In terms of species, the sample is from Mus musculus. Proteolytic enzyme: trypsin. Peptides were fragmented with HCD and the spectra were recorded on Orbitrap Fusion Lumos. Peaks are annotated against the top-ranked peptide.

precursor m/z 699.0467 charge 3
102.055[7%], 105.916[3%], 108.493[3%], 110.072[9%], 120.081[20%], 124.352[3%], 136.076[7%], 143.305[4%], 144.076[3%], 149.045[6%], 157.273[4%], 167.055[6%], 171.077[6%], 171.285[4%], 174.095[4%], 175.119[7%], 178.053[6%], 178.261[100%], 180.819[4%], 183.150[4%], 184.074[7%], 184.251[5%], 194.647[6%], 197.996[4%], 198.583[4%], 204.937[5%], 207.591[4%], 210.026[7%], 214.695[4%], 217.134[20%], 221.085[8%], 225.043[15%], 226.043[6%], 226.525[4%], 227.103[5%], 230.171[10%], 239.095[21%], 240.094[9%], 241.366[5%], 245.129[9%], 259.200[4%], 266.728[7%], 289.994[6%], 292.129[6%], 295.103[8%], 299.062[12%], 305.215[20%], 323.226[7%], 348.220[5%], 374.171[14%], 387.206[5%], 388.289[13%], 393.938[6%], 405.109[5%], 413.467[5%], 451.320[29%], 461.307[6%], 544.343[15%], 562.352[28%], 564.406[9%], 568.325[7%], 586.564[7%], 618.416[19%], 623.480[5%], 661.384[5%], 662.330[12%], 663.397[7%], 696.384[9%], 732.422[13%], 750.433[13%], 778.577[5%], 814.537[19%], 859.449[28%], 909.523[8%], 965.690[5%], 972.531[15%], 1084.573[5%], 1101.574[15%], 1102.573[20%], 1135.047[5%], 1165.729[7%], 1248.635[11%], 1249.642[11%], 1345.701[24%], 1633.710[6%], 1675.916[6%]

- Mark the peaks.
  102.055 is a1; 120.081 is imm F; 136.076 is imm Y; 175.119 is y1; 305.215 is cleaved tag; 374.171 is int PFE; 544.343 is b2-H2O; 562.352 is b2; 568.325 is y4; 663.397 is b3; 696.384 is y5; 732.422 is b4-H2O; 750.433 is b4; 859.449 is y6; 972.531 is y7; 1101.574 is y8; 1102.573 is y8 M+1; 1248.635 is y9; 1249.642 is y9 M+1; 1345.701 is y10

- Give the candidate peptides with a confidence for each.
  EK[TMTpro]TSPFELYQFFVR
Estimated probability: 99%

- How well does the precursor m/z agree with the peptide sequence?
  From the calculated m/z, 699.0443, an error of +3.4 ppm follows.

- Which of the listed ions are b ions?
  b2, b3 and b4.

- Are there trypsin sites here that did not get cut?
  1, C-terminal to K2.

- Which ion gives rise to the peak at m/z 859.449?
  m/z 859.449 = y6; the last 6 residues (YQFFVR), charge 1+.